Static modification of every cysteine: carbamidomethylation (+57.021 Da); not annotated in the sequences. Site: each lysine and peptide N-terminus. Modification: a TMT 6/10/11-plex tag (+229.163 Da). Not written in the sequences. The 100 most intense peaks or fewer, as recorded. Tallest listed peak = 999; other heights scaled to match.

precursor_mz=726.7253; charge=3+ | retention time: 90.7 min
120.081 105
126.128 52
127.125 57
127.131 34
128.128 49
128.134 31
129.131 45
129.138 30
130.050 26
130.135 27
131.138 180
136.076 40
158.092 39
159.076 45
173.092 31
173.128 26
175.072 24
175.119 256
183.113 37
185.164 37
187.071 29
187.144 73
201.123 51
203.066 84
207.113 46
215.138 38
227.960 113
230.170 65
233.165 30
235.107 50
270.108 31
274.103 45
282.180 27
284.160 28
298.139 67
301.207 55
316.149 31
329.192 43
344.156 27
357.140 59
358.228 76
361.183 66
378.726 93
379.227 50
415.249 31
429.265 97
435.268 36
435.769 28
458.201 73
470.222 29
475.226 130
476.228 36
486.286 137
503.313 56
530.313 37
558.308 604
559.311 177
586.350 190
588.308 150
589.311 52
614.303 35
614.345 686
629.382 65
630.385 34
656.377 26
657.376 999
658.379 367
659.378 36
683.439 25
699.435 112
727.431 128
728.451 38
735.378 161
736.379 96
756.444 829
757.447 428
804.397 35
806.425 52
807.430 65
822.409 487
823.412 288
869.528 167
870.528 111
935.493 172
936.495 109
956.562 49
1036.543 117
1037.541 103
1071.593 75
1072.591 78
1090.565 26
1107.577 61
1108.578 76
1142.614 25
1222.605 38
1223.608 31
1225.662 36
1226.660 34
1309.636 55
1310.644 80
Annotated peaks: 175.119 (y1), 361.183 (y3), 475.226 (y4), 588.308 (y5), 735.378 (y6), 822.409 (y7), 935.493 (y8), 1036.543 (y9), 1107.577 (y10), 1222.605 (y11), 1309.636 (y12), 358.228 (b1), 429.265 (b2), 558.308 (b3), 657.376 (b4), 756.444 (b5), 869.528 (b6), 956.562 (b7), 1071.593 (b8), 1142.614 (b9), 158.092 (y1-NH3), 344.156 (y3-NH3), 458.201 (y4-NH3), 804.397 (y7-H2O), 1225.662 (b10-H2O), 530.313 (a3), 629.382 (a4), 728.451 (a5), 159.076 (DA-CO internal), 173.092 (AT internal), 173.128 (LS-CO internal), 175.072 (SD-CO internal), 183.113 (LS-H2O internal), 187.071 (DA internal), 187.144 (TL-CO internal), 201.123 (LS internal), 203.066 (SD internal), 207.113 (SF-CO internal), 215.138 (TL internal), 235.107 (SF internal), 274.103 (SDA internal), 298.139 (LSD-H2O internal), 316.149 (LSD internal), 120.081 (immonium F), 230.170 (whole tag), 126.128 (reporter ion), 127.125 (reporter ion), 127.131 (reporter ion), 128.128 (reporter ion), 128.134 (reporter ion), 129.131 (reporter ion), 129.138 (reporter ion), 130.135 (reporter ion), 131.138 (reporter ion), 476.228 (y4 M+1), 559.311 (b3 M+1), 589.311 (y5 M+1), 630.385 (a4 M+1), 658.379 (b4 M+1), 659.378 (b4 M+2), 736.379 (y6 M+1), 757.447 (b5 M+1), 823.412 (y7 M+1), 870.528 (b6 M+1), 936.495 (y8 M+1), 1037.541 (y9 M+1), 1072.591 (b8 M+1), 1108.578 (y10 M+1), 1223.608 (y11 M+1), 1226.660 (b10-H2O M+1), 1310.644 (y12 M+1)
Peptide call: QAEVVLSDATLSFINGER
Match confidence: 0.99
Runners-up: none in contention
Modifications: only the fixed ones
Monoisotopic mass: 2177.1531 Da
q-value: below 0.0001
Precursor neutral mass: 2177.154 Da
Residues whose order the peaks leave open: G16-E17

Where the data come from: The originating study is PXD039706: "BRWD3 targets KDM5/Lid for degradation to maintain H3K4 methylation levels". The sample originates from Drosophila melanogaster. Sample details: material: embryos; time: 18-24 h after egg laying; extract: anti-HA immunoprecipitation; mixed conditions: BRWD3-HA IP and Oregon-R control IP, 3 replicates each. Digested with trypsin. The spectra come from Orbitrap Fusion, and fragmentation was by HCD.